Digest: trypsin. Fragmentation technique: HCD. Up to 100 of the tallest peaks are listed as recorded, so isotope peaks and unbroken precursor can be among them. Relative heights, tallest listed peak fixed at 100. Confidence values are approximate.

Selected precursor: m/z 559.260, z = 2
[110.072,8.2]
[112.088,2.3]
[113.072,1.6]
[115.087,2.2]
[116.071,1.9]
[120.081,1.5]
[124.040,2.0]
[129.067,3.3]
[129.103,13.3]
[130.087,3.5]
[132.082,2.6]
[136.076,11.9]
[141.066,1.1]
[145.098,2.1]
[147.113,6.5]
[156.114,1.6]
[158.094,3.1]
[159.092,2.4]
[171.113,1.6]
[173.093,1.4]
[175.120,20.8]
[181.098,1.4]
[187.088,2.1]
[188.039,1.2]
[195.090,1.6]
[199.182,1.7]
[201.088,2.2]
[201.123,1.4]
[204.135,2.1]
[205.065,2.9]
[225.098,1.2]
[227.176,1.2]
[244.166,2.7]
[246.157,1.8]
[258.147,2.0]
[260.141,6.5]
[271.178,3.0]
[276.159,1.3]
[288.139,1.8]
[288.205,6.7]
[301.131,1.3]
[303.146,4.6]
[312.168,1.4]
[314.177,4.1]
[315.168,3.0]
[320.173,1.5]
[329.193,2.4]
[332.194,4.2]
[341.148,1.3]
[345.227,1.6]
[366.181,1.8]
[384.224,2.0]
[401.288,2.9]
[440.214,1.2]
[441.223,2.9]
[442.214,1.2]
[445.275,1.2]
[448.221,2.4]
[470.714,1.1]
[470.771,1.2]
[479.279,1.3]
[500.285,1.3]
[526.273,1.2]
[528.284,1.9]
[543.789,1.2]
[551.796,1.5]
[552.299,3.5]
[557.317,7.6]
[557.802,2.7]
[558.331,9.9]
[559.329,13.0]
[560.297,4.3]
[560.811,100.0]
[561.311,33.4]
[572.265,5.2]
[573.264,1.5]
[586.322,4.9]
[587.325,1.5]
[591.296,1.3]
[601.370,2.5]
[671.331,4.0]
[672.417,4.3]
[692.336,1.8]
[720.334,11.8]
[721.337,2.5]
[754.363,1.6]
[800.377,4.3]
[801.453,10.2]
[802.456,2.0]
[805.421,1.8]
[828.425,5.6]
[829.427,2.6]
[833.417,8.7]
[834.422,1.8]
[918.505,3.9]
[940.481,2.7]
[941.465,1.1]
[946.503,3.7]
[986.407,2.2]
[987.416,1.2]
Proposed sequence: LGM[Oxidation]EVMHER - very strong
Mods: oxidation on M3
Chemical formula: C45H76N14O15S2
Calculated monoisotopic mass: 1116.5056 Da
Matched intensity: 12%
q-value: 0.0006
Ion assignments:
Imm-H	110.072
Imm-R-NH3	112.088
y1-NH3	158.094
b2	171.113
y1	175.120
y3	441.223
y4	572.265
y4 isotope	573.264
y5	671.331
y6	800.377